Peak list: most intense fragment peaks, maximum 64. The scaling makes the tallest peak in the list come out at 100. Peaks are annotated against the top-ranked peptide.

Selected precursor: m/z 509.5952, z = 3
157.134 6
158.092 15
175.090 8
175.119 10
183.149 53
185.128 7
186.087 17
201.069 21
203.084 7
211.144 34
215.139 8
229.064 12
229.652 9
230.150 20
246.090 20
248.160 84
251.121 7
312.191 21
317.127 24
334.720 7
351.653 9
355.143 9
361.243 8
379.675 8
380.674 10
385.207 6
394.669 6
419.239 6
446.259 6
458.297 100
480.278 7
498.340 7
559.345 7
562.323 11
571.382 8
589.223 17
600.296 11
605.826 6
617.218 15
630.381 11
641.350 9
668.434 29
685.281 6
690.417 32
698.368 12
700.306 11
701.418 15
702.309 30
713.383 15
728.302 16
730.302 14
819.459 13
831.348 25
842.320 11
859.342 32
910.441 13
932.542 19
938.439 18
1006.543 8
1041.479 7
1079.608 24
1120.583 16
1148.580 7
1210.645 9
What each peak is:
mz,ion
458.297,y4+
248.160,y2+
183.149,int(PL-CO)
211.144,int(PL)
859.342,b7+
668.434,y6+
831.348,a7+
317.127,b3+
1079.608,y9+
312.191,int(PIT)
246.090,b2+
230.150,y2-H2O+
932.542,y8+
186.087,int(NA)
158.092,int(NA-CO)
819.459,y7+
698.368,y12++
229.064,b2-NH3+
842.320,b7-NH3+
1210.645,y10+
641.350,y11++
229.652,y4++
361.243,y3+
175.090,int(AM-CO)
215.139,int(IT)
571.382,y5+
203.084,int(AM)
334.720,y6++
605.826,y10++
Suggested sequence: MNAMFLEPLPITK plus a sodium ion in place of a proton (+21.982 Da), site not determined (0.90)
Organism: Ruegeria pomeroyi
Precursor neutral mass: 1525.764 Da

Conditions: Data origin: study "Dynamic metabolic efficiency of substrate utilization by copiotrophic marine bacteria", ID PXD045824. Species in the dataset: Alteromonas macleodii and Ruegeria pomeroyi DSS-3. Enzyme: trypsin. Source instrument: Orbitrap Fusion.